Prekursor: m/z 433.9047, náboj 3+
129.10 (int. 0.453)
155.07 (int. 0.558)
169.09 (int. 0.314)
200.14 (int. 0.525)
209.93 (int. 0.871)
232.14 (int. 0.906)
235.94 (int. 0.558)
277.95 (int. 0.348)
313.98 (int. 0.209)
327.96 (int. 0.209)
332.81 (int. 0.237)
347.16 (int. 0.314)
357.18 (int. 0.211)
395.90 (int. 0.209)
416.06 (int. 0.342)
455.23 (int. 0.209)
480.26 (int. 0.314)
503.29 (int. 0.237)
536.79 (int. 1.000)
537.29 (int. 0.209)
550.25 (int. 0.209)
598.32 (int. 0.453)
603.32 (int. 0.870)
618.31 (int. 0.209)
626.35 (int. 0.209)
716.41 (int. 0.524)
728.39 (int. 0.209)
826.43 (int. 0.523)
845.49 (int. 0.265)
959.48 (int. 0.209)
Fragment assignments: {"a2": 200.14, "y2": 232.14, "y3": 347.16, "int(LNE)": 357.18, "y9++": 536.79, "y5": 603.32, "y6": 716.41, "y8": 959.48}
Proposed peptide: NILNELQKDGR (99%)
Elemental formula: C54H94N18O19
Share of listed intensity explained: 38%
Protein match: Leucine-responsive regulatory protein (lrp, P0ACJ2)
Location: 18-28
Residues the ladder does not order: N1-I2, N4-E5, Q7-K8, G10-R11

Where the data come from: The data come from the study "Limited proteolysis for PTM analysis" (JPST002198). Protein cleavage by trypsin. The peptides were measured on TripleTOF 5600.